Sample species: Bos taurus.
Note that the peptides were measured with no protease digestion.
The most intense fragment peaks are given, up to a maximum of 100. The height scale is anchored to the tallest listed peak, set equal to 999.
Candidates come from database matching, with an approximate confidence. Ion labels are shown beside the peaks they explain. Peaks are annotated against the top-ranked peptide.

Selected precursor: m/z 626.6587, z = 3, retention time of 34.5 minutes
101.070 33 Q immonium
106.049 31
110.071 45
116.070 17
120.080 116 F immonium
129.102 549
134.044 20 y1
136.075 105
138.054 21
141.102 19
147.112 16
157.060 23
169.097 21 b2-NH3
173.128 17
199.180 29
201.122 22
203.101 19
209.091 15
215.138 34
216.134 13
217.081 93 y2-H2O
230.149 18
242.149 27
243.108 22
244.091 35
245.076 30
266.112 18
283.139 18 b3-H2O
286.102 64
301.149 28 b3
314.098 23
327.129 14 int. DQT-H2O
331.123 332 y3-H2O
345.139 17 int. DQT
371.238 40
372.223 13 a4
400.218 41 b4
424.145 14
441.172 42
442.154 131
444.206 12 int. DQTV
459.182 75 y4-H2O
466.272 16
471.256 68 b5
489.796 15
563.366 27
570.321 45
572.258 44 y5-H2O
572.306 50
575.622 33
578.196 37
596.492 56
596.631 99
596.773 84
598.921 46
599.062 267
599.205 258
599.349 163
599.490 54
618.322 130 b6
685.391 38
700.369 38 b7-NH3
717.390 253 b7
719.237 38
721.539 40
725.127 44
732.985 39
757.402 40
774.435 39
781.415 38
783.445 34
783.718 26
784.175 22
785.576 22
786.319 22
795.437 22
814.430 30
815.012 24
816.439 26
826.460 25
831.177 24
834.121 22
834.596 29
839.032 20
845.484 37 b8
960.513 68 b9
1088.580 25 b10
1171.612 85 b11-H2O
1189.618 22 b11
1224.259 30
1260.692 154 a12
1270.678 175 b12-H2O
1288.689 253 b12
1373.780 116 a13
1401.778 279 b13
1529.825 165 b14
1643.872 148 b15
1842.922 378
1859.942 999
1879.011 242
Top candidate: KGDVAFVKDQTVIQNTD
Est. probability: 99%
Could also be: none in contention
Monoisotopic mass: 1876.9531 Da | Mass error: +0.6 ppm | Bonds covered: 14 of 16 | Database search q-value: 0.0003 | From protein: Serotransferrin (TF, Q29443) | Protein positions: 553-569 | Organism: Bos taurus | Neutral mass: 1876.954 Da